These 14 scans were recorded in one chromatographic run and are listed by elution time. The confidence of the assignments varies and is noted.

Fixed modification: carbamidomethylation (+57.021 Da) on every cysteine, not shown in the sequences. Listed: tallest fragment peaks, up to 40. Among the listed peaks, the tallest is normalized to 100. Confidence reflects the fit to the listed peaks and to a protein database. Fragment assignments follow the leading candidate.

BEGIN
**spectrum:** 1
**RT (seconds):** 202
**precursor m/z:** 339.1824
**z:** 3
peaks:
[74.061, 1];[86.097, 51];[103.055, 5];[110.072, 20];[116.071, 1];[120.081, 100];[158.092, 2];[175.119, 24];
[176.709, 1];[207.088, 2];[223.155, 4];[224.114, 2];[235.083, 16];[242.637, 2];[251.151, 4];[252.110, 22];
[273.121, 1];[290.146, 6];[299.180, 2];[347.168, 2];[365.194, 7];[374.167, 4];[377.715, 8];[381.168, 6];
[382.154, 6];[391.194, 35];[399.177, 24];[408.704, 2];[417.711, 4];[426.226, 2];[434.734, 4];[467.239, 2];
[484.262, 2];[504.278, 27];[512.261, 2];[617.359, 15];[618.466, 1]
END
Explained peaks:
175.119 y1
290.146 y2
391.194 y3
504.278 y4
617.359 y5
377.715 y6++
434.734 y7++
399.177 b3
512.261 b4
158.092 y1-NH3
273.121 y2-NH3
374.167 y3-NH3
426.226 y7-NH3++
381.168 b3-H2O
382.154 b3-NH3
223.155 HI-CO internal
224.114 NH-CO internal
251.151 HI internal
252.110 NH internal
365.194 NHI internal
74.061 imm T
86.097 imm L/I
110.072 imm H
120.081 imm F
Peptide candidates:
#1 FNHIITDR	0.99
Stretches of unproven order: none

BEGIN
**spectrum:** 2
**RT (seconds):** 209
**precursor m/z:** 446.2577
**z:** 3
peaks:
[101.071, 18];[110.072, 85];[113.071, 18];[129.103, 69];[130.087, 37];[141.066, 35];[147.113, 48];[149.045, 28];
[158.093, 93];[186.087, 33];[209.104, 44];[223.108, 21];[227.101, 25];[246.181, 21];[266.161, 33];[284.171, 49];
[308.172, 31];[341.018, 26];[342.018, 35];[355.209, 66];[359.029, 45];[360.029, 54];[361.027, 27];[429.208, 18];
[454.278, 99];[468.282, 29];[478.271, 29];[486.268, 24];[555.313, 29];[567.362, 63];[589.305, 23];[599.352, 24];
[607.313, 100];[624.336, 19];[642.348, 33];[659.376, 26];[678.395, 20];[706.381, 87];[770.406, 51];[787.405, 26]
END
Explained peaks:
147.113 y1
284.171 y2
355.209 y3
454.278 y4
567.362 y5
468.282 b4
555.313 b5
642.348 b6
770.406 b7
129.103 y1-H2O
130.087 y1-NH3
266.161 y2-H2O
678.395 y6-NH3
624.336 b6-H2O
308.172 VAH internal
101.071 imm Q
110.072 imm H
Peptide candidates:
#1 KPELSSQLVAHK	0.99
Stretches of unproven order: K1-L4

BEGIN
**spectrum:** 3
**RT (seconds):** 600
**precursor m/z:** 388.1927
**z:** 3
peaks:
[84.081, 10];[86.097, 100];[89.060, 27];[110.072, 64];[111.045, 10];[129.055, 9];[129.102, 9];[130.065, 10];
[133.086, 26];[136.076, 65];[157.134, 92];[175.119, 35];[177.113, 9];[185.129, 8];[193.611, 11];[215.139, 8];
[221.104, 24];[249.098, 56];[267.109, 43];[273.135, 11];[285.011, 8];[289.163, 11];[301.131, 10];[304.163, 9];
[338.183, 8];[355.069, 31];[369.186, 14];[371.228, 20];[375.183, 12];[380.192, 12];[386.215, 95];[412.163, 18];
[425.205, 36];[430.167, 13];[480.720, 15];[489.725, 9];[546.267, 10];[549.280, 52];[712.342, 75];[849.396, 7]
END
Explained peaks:
175.119 y1
289.163 y2
386.215 y3
193.611 y3++
549.280 y4
712.342 y5
849.396 y6
425.205 y6++
489.725 y7++
546.267 y8++
185.129 b2
369.186 y3-NH3
480.720 y7-H2O++
157.134 a2
249.098 EH-H2O internal
267.109 EH internal
273.135 HY-CO internal
301.131 HY internal
380.192 LEH internal
86.097 imm L/I
110.072 imm H
136.076 imm Y
Peptide candidates:
#1 ALEHYYPNR	0.99
Stretches of unproven order: none

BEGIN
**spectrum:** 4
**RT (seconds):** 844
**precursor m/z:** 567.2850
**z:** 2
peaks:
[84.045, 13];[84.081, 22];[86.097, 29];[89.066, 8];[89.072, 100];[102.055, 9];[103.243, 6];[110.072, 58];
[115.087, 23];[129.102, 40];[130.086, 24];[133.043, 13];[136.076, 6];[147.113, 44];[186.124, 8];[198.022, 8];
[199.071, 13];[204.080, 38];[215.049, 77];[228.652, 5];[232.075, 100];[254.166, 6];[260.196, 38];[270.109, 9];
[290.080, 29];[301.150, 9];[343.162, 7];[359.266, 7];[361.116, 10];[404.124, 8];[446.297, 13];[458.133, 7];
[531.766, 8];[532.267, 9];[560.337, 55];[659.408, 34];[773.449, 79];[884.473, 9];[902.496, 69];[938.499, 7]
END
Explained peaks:
147.113 y1
260.196 y2
359.266 y3
446.297 y4
560.337 y5
659.408 y6
773.449 y7
902.496 y8
531.766 y9++
232.075 b2
361.116 b3
129.102 y1-H2O
130.086 y1-NH3
884.473 y8-H2O
458.133 b4-NH3
204.080 a2
290.080 CE internal
301.150 VNS internal
343.162 ENV internal
404.124 CEN internal
84.045 imm E-H2O
84.081 imm K-NH3
86.097 imm L/I
102.055 imm E
133.043 imm C(cam)
532.267 y9++ M+1
Peptide candidates:
#1 ACENVNSVIK	0.99
Stretches of unproven order: none

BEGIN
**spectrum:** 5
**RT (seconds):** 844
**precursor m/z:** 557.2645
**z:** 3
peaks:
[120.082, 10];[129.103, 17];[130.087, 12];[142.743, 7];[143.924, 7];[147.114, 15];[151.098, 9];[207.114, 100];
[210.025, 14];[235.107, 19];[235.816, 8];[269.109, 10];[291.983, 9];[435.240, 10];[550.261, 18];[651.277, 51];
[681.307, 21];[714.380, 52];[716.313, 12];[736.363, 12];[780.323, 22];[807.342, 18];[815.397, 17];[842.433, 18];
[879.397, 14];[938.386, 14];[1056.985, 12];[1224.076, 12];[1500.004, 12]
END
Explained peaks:
147.114 y1
435.240 y3
550.261 y4
681.307 y5
714.380 b6
842.433 b8
129.103 y1-H2O
130.087 y1-NH3
938.386 y8-H2O
Peptide candidates:
#1 LRDLTDAGM[Oxidation]MDCKK	0.80
#2 LRDLTDAGMM[Oxidation]DCKK	0.10
Positional isomers that this scan does not fully resolve.

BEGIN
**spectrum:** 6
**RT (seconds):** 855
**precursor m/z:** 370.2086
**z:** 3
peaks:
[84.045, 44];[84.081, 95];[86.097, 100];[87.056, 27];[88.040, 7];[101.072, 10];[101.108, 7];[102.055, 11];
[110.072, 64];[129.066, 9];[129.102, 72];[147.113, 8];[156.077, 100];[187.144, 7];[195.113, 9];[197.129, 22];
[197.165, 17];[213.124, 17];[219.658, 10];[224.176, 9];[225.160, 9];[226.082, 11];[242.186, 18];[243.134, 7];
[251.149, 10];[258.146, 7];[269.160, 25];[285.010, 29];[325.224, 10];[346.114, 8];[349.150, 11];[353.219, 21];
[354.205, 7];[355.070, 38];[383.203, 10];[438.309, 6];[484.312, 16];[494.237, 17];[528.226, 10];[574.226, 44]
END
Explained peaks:
156.077 y1
269.160 y2
383.203 y3
242.186 b2
484.312 b4
251.149 y2-H2O
494.237 y4-NH3
224.176 b2-H2O
225.160 b2-NH3
353.219 b3-H2O
354.205 b3-NH3
101.108 a1
243.134 IE internal
84.045 imm E-H2O
84.081 imm K-NH3
86.097 imm L/I
87.056 imm N
101.072 imm Q
102.055 imm E
110.072 imm H
Peptide candidates:
#1 KIELNQNLH	0.99
Stretches of unproven order: K1-I2, E3-L4, N5-Q6

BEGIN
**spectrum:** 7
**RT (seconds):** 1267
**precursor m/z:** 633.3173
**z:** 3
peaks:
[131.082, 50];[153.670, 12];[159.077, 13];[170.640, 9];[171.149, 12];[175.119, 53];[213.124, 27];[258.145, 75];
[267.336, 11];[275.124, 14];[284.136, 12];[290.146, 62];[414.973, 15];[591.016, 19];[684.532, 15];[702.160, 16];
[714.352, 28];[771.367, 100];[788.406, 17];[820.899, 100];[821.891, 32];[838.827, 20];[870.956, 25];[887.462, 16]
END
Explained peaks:
175.119 y1
290.146 y2
714.352 y12++
771.367 y13++
820.899 y14++
159.077 b2
258.145 b3
131.082 a2
Peptide candidates:
#1 SAVVNGEHVTITERDDR	0.90
Stretches of unproven order: S1-A2, G6-D15

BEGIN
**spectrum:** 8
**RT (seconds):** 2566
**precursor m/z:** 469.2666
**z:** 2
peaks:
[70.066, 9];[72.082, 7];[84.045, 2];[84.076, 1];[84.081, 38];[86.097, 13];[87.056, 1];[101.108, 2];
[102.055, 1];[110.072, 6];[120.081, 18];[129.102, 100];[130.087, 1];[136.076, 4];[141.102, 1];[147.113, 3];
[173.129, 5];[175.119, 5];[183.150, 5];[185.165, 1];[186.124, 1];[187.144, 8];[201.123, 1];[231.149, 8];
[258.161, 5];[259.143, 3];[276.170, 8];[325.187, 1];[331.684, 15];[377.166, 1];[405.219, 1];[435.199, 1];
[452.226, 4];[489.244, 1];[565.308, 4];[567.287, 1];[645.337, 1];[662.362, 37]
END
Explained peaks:
175.119 y1
452.226 y3
565.308 y4
662.362 y5
331.684 y5++
405.219 y6++
276.170 b2
435.199 y3-NH3
645.337 y5-NH3
258.161 b2-H2O
259.143 b2-NH3
101.108 a1
325.187 PIN internal
70.066 imm P
84.081 imm K-NH3
86.097 imm L/I
87.056 imm N
120.081 imm F
136.076 imm Y
Peptide candidates:
#1 KFPINYR	0.99
Stretches of unproven order: N5-Y6

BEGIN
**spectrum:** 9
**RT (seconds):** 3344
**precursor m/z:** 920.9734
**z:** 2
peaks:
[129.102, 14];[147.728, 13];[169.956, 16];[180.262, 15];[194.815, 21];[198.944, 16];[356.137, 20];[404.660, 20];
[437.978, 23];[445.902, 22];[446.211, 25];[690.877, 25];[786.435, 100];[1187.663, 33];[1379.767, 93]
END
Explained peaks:
786.435 y7
1187.663 y11
446.211 b4
129.102 y1-H2O
356.137 AM[Oxidation]H internal
Peptide candidates:
#1 NIAM[Oxidation]HAAAMKPQVLDSK	0.55
#2 NIAMHAAAM[Oxidation]KPQVLDSK	0.05
Positional isomers that this scan does not fully resolve.

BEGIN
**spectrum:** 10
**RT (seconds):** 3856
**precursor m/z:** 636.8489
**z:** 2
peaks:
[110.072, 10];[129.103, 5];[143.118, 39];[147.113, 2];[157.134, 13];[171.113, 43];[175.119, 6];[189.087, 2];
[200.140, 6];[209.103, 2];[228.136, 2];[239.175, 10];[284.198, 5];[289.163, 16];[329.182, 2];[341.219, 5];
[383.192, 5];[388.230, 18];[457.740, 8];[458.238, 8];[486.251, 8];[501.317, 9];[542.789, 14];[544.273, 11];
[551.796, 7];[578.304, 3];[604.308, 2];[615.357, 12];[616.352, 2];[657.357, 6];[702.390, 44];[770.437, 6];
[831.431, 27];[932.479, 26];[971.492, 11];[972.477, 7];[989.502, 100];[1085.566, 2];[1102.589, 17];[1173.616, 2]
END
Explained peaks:
175.119 y1
289.163 y2
388.230 y3
501.317 y4
615.357 y5
702.390 y6
831.431 y7
932.479 y8
989.502 y9
1102.589 y10
551.796 y10++
1173.616 y11
171.113 b2
284.198 b3
341.219 b4
457.740 y8-H2O++
971.492 y9-H2O
972.477 y9-NH3
486.251 y9-H2O++
1085.566 y10-NH3
542.789 y10-H2O++
143.118 a2
200.140 NL-CO internal
228.136 NL internal
458.238 y8-H2O++ M+1
Peptide candidates:
#1 VAIGTESNLVNR	0.99
Stretches of unproven order: none

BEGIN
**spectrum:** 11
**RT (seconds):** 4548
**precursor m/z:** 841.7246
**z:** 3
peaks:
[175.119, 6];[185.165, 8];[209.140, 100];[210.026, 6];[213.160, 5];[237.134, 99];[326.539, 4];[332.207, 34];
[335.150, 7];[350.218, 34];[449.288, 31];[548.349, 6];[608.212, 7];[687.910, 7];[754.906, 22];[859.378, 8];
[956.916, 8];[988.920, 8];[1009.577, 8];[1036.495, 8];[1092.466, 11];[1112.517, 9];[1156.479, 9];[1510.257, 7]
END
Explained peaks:
175.119 y1
335.150 y2
1156.479 y10
237.134 b2
350.218 b3
449.288 b4
548.349 b5
1036.495 b11
332.207 b3-H2O
209.140 a2
185.165 VI-CO internal
213.160 VI internal
Peptide candidates:
#1 HVIVVSGDGDGFAIGGNHTM[Oxidation]HACR	0.90
Stretches of unproven order: H1-V2, S6-G11, F12-I14, G15-A22

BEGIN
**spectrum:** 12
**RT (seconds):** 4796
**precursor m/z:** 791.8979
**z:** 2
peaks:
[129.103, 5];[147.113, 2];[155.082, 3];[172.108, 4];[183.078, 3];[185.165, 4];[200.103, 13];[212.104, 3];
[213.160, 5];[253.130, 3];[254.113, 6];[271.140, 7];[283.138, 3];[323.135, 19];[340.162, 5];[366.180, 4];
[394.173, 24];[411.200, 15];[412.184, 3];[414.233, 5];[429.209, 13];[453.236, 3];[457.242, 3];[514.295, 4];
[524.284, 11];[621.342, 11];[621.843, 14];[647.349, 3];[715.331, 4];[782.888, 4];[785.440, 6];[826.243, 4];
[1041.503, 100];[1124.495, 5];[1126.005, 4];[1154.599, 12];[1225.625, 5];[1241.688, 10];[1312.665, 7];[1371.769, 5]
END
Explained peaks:
147.113 y1
457.242 y3
715.331 y6
1041.503 y9
1154.599 y10
1225.625 y11
1312.665 y12
200.103 b2
271.140 b3
429.209 b5
129.103 y1-H2O
183.078 b2-NH3
253.130 b3-H2O
254.113 b3-NH3
340.162 b4-H2O
411.200 b5-H2O
412.184 b5-NH3
524.284 b6-H2O
621.342 b7-H2O
172.108 a2
782.888 precursor-H2O++
Peptide candidates:
#1 QAASAIPTQNGSFYK	0.99
Stretches of unproven order: Q1-A2, P7-Q9, N10-S12, F13-Y14

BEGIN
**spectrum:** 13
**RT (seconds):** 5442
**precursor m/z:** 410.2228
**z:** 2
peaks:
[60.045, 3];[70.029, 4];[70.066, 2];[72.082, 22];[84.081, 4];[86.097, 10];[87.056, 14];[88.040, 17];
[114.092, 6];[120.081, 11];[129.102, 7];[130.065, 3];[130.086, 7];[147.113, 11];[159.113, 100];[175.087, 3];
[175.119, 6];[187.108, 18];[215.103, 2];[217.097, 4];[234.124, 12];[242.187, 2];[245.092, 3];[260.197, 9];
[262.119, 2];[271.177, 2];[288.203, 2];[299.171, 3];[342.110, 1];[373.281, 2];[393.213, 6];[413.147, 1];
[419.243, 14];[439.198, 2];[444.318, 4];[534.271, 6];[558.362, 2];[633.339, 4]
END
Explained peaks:
175.119 y1
288.203 y2
419.243 y3
534.271 y4
633.339 y5
187.108 b2
271.177 y2-NH3
60.045 a1
159.113 a2
215.103 VD internal
72.082 imm V
86.097 imm L/I
88.040 imm D
Peptide candidates:
#1 SVVDMIR	0.99
Stretches of unproven order: S1-V2

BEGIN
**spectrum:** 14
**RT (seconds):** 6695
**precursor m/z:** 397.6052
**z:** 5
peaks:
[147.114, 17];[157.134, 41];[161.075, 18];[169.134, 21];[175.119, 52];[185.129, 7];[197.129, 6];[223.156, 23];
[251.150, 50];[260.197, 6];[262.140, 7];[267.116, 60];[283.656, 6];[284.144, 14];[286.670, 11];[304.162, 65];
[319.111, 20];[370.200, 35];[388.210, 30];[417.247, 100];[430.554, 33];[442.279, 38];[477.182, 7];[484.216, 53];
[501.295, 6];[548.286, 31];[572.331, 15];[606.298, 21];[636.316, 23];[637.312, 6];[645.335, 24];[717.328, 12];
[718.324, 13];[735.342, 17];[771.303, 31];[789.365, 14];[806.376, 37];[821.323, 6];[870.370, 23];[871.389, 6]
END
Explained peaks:
175.119 y1
304.162 y2
417.247 y3
548.286 y4
251.150 b2
388.210 b3
501.295 b4
572.331 b5
286.670 b5++
645.335 b11++
430.554 b11+++
370.200 b3-H2O
223.156 a2
157.134 IA-CO internal
185.129 IA internal
477.182 HSHD internal
Peptide candidates:
#1 HLHIALQHSHDFMLER	0.99
Stretches of unproven order: H1-L2, L6-D11

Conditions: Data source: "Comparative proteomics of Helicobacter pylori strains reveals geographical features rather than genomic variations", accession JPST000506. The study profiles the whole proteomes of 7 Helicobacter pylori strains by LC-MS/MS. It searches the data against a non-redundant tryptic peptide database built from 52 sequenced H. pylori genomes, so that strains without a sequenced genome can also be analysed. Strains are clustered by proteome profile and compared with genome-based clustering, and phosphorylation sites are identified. Recorded for this sample: organism: Helicobacter pylori. Proteins were cut into peptides with trypsin.